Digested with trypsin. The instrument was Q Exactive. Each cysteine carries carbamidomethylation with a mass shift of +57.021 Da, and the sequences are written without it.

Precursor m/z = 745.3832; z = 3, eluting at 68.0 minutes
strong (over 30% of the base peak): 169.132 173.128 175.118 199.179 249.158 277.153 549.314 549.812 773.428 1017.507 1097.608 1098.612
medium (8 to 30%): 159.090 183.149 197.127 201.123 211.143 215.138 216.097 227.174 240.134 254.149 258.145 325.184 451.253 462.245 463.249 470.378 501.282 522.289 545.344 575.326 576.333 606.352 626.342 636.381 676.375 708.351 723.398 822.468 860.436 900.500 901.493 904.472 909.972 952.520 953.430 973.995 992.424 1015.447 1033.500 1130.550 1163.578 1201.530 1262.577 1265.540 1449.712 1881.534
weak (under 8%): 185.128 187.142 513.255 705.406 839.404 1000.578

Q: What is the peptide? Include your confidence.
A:
1. SLSGAVNRPGVYEMPMGVTIR (confident)

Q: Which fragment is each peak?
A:
y(1)	175.118
y(5)	545.344
y(6)	676.375
y(7)	773.428
y(8)	904.472
y(9)	1033.500
y(13)	1449.712
y(15)^2+	860.436
y(16)^2+	909.972
y(19)^2+	1017.507
b(2)	201.123
b(19)^2+	973.995
a(2)	173.128
internal SGA	216.097
internal LSG-18	240.134
internal PGV	254.149
internal LSG	258.145

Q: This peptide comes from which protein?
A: NADH-quinone oxidoreductase, subunit F (nuoF, A0A0K2GHL7), residues 245 to 265.

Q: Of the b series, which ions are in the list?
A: b2 and b19.

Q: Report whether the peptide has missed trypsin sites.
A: No missed cleavages.